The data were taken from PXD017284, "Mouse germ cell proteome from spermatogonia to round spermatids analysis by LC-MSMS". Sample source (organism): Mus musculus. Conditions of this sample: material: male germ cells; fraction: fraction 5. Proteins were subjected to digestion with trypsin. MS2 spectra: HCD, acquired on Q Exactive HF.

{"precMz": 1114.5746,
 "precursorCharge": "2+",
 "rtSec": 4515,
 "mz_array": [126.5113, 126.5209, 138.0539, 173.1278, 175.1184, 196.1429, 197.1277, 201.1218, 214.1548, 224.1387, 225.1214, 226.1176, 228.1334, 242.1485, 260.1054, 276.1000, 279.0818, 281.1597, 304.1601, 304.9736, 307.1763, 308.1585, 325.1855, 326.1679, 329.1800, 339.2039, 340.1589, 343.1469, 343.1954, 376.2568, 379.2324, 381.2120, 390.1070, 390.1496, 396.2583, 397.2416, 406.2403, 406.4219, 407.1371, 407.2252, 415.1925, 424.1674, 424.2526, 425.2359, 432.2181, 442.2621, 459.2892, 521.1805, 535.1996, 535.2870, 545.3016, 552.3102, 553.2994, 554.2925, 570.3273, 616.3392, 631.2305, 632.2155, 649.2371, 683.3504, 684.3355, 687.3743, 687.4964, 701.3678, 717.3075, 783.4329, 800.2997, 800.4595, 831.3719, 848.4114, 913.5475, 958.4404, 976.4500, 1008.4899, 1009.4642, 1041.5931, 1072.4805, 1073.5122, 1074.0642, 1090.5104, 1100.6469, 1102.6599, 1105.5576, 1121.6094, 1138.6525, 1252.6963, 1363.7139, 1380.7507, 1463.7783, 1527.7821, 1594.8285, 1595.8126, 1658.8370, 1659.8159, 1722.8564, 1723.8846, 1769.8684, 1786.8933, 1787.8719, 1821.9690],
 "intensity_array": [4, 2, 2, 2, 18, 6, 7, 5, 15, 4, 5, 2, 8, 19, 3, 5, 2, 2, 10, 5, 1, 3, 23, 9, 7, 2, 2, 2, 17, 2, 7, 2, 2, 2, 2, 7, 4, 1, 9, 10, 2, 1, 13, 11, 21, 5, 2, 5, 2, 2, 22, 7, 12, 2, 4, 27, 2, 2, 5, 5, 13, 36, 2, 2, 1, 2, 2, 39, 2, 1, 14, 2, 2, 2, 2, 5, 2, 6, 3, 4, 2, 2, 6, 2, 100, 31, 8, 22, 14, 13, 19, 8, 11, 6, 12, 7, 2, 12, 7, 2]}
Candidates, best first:
1) QLTVQMM[Oxidation]QNPQILAALQER, 0.99
Modifications: oxidation on M7
Error: -4.8 ppm
From protein: Nucleosome assembly protein 1-like 1 (Nap1l1, P28656)
Position in protein: 37-55
Neutral mass: 2227.135 Da
Residues the ladder does not order: Q1-L2
Fragment annotation: 1138.6525 (y10); 800.4595 (y7); 687.3743 (y6); 1252.6963 (y11); 616.3392 (y5); 325.1855 (b3-H2O); 545.3016 (y4); 1380.7507 (y12); 432.2181 (y3); 1594.8285 (y14-CH4SO); 242.1485 (b2); 175.1184 (y1); 343.1954 (b3); 214.1548 (a2); 913.5475 (y8); 1527.7821 (y13); 424.2526 (b4-H2O); 684.3355 (b6-NH3); 1786.8933 (y15); 553.2994 (b5-NH3); 425.2359 (b4-NH3); 1658.8370 (y14); 304.1601 (y2); 326.1679 (b3-NH3); 407.1371 (int(QMM[Oxidation])); 228.1334 (int(VQ)); 1363.7139 (y12-NH3); 329.1800 (int(TVQ)); 552.3102 (b5-H2O); 1105.5576 (prec-H2O++); 442.2621 (b4); 1041.5931 (y9); 225.1214 (b2-NH3); 683.3504 (b6-H2O); 521.1805 (int(MM[Oxidation]QN)); 276.1000 (int(M[Oxidation]Q)); 201.1218 (int(TV)); 224.1387 (b2-H2O); 570.3273 (b5); 260.1054 (int(QM)); 279.0818 (int(MM[Oxidation])); 340.1589 (int(QNP)); 701.3678 (b6); 173.1278 (int(TV-CO)); 226.1176 (int(PQ)); 1072.4805 (b9-H2O); 783.4329 (y7-NH3); 415.1925 (y3-NH3); 1769.8684 (y15-NH3); 976.4500 (b8); 831.3719 (b7-NH3); 339.2039 (int(PQI)); 958.4404 (b8-H2O); 535.1996 (int(QMM[Oxidation]Q))